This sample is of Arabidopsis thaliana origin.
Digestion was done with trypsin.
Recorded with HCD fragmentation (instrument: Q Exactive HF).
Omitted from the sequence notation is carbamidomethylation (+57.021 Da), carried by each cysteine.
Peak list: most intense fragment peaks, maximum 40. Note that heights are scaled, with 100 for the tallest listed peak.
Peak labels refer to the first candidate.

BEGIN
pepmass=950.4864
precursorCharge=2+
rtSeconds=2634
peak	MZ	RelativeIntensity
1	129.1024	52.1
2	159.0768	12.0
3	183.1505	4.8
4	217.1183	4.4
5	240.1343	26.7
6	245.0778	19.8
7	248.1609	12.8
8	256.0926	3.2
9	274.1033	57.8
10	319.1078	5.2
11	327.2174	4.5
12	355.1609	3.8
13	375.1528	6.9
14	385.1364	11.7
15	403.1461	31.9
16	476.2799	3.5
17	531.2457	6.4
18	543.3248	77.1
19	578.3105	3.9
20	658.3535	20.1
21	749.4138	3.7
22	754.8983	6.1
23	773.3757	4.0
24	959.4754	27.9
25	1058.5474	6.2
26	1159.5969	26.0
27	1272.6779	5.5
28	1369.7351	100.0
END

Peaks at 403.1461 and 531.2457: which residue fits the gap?
Taking the difference yields 128.0996, in agreement with lysine (K), residue mass 128.0950.

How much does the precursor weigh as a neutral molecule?
Using (m/z − 1.00728) × 2, the mass is 1898.958 Da.

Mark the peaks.
y2 +PT (217.1183), y5 +GIR (543.3248), y6 +D (658.3535), y7 +D (773.3757), y9 +SV (959.4754), y10 +V (1058.5474), y11 +T (1159.5969), y12 +I (1272.6779), y13 +P (1369.7351), y14 2+ +K (749.4138), b2 +TG (159.0768), b3 +D (274.1033), b4 +E (403.1461), b5 +K (531.2457), b3-H2O (256.0926), b4-H2O (385.1364), a4 (375.1528), int(DE) (245.0778)

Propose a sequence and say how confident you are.
  TGDEKPITVSVDDGIRPT, confident, 99%

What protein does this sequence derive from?
3-ketoacyl-CoA thiolase 2, peroxisomal (PED1, Q56WD9), residues 250 to 267.